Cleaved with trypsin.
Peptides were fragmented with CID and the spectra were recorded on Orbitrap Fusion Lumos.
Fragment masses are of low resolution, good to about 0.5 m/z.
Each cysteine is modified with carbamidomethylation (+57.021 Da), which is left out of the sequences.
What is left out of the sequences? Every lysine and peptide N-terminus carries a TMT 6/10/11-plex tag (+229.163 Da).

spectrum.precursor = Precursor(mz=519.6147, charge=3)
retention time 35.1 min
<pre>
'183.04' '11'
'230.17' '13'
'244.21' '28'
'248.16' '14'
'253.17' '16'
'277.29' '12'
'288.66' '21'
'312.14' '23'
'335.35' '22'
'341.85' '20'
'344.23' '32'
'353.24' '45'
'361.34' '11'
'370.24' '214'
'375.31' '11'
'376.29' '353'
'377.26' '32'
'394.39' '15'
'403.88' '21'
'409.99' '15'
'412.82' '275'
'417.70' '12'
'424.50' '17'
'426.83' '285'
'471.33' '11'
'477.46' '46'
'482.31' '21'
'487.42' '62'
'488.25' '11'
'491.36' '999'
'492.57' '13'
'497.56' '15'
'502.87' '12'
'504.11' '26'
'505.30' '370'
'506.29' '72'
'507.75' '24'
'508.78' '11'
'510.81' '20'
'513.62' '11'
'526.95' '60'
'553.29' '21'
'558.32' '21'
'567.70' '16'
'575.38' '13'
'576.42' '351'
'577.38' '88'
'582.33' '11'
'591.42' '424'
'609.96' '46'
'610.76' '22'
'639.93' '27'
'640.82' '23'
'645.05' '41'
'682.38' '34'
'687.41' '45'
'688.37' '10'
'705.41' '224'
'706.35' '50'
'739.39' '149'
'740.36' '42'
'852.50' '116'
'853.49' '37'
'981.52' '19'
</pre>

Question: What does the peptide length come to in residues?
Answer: 10 residues.

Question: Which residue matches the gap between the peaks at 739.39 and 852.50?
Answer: gap=113.11; residue=leucine or isoleucine (L/I); residue mass=113.08

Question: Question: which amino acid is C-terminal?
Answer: Lysine, symbol K.

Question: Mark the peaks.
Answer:
341.85  b4 2+
353.24  y4 2+
370.24  b5 2+
376.29  y1
377.26  y1 M+1
426.83  b6 2+
482.31  b7-H2O 2+
487.42  y2-H2O
488.25  y2-H2O M+1
491.36  b7 2+
505.30  y2
506.29  y2 M+1
526.95  b8 2+
553.29  b3
576.42  y3
577.38  y3 M+1
591.42  b9 2+
682.38  b4
687.41  y4-H2O
688.37  y4-H2O M+1
705.41  y4
706.35  y4 M+1
739.39  b5
740.36  b5 M+1
852.50  b6
853.49  b6 M+1
981.52  b7

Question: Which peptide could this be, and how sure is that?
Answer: HGEEGIEAEK (very high, 99%)

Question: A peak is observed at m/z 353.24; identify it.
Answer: The annotation at m/z 353.24 is y4 2+, which stands for the last 4 residues (EAEK), charge 2+.

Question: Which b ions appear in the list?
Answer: b3, b4, b5, b6, b7, b8 and b9.

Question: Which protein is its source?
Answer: Damage-control phosphatase ARMT1 (Armt1, A6H630), residues 47 to 56.

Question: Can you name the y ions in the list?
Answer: y1, y2, y3 and y4.